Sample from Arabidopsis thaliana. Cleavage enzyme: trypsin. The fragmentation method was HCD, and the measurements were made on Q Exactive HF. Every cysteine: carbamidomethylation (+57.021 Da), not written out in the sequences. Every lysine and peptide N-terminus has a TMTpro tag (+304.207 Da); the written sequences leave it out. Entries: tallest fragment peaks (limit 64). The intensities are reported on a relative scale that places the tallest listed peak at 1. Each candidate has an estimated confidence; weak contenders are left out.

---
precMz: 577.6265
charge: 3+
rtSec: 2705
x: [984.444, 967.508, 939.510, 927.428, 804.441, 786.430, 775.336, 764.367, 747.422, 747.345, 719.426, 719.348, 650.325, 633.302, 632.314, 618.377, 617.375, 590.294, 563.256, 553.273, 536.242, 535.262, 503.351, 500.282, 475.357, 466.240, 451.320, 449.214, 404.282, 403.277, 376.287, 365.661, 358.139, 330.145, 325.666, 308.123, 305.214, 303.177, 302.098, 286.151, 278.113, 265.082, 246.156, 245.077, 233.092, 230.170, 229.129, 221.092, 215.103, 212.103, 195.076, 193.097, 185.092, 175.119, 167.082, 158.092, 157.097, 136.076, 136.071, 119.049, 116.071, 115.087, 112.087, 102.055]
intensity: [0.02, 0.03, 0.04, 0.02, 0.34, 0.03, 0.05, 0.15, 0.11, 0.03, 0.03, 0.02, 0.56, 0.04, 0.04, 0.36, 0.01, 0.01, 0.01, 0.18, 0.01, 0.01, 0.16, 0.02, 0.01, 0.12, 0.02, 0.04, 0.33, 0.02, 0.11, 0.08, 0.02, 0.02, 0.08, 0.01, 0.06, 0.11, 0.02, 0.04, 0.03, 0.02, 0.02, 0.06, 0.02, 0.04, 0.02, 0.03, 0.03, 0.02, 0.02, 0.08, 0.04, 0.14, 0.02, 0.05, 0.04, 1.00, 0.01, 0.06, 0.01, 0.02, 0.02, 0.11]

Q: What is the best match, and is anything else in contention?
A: VVDEGYNPSYGAR
Conf.: 0.99

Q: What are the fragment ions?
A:
175.119  y1+
246.156  y2+
303.177  y3+
466.240  y4+
553.273  y5+
650.325  y6+
325.666  y6++
764.367  y7+
927.428  y8+
984.444  y9+
404.282  b1+
503.351  b2+
618.377  b3+
747.422  b4+
804.441  b5+
967.508  b6+
158.092  y1-NH3+
229.129  y2-NH3+
286.151  y3-NH3+
449.214  y4-NH3+
535.262  y5-H2O+
536.242  y5-NH3+
632.314  y6-H2O+
633.302  y6-NH3+
747.345  y7-NH3+
786.430  b5-H2O+
376.287  a1+
475.357  a2+
719.426  a4+
939.510  a6+
157.097  internal PS-CO
167.082  internal PS-H2O
185.092  internal PS
193.097  internal GY-CO
212.103  internal NP
215.103  internal VD
221.092  internal GY
245.077  internal DE
278.113  internal YN
302.098  internal DEG
308.123  internal SYG
102.055  Imm-E
112.087  Imm-R-NH3
136.076  Imm-Y
305.214  whole tag

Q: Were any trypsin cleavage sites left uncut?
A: None were missed.